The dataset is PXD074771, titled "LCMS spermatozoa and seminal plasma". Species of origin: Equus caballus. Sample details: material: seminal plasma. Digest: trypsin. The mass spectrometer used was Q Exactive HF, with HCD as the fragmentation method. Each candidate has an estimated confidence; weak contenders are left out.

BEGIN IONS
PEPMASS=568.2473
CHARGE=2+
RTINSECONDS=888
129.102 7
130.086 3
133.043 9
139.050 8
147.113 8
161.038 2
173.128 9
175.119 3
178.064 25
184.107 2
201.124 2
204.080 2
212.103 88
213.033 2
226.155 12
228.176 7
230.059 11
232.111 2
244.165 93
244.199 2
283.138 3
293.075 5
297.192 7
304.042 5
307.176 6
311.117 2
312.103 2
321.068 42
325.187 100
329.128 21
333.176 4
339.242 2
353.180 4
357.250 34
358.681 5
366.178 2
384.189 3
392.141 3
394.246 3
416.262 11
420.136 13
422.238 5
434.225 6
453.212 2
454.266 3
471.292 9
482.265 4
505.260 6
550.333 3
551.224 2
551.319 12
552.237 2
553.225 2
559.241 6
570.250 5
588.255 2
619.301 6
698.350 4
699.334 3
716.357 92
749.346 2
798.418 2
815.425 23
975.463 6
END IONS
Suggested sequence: C[Carbamidomethyl]C[Carbamidomethyl]VPNATGEK
Est. probability: 99%
Close rivals: -
Formula: C44H74N14O17S2
Monoisotopic mass: 1134.4798 Da
Share of listed intensity explained: 34%
Backbone bonds with an ion: 8 of 9
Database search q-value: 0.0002
Protein match: Beta-defensin-like domain-containing protein (LOC100629426, A0A3Q2I2K9)
Protein positions: 59-68
Taxon: Equus caballus
Measured neutral mass: 1134.480 Da
Residues whose order the peaks leave open: G8-E9
Matched peaks:
147.113 → y1
333.176 → y3
434.225 → y4
505.260 → y5
619.301 → y6
716.357 → y7
358.681 → y7^2
815.425 → y8
975.463 → y9
321.068 → b2
420.136 → b3
129.102 → y1-H2O
130.086 → y1-NH3
698.350 → y7-H2O
699.334 → y7-NH3
133.043 → a1
293.075 → a2
392.141 → a3
559.241 → p-H2O^2
283.138 → int(PNA)
384.189 → int(PNAT)
570.250 → int(PNATGE)